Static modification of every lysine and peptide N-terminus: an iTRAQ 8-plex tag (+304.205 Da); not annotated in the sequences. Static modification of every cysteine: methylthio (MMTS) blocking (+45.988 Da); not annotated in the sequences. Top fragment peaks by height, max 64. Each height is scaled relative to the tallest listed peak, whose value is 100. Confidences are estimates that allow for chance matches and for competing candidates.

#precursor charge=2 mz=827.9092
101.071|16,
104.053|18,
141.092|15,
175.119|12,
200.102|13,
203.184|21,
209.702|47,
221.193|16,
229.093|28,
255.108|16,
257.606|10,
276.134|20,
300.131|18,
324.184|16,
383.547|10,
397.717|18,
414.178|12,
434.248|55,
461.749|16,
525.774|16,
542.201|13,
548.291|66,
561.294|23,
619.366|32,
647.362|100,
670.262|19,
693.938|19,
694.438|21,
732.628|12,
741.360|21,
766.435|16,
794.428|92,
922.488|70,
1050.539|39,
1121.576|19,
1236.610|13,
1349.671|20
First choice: ENVFQQAGGNMVG
Confidence: 99%
Competing matches: none
Elemental formula: C63[13C]7H111N20[15N]O23S
Intensity explained: 59%
Cleavages seen: 8 of 12
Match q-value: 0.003
Neutral mass: 1653.804 Da
Order not shown by the fragments: G8-N10, M11-G13
Labelled peaks:
647.362	b3
794.428	b4
922.488	b5
548.291	b2
434.248	b1
1050.539	b6
619.366	a3
229.093	GGN internal
1349.671	b10
1121.576	b7
104.053	imm(M)
766.435	a4
101.071	imm(Q)
200.102	QA internal

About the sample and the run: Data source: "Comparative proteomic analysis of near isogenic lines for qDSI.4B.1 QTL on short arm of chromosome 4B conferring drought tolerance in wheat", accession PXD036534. The biological source of the sample is Triticum aestivum. Conditions of this sample: strain: near-isogenic line pair qDSI.4B.1-8; material: flag leaf; time: 7 days after anthesis; fraction: 8. Enzyme used for proteolysis: trypsin. Instrument: Q Exactive HF.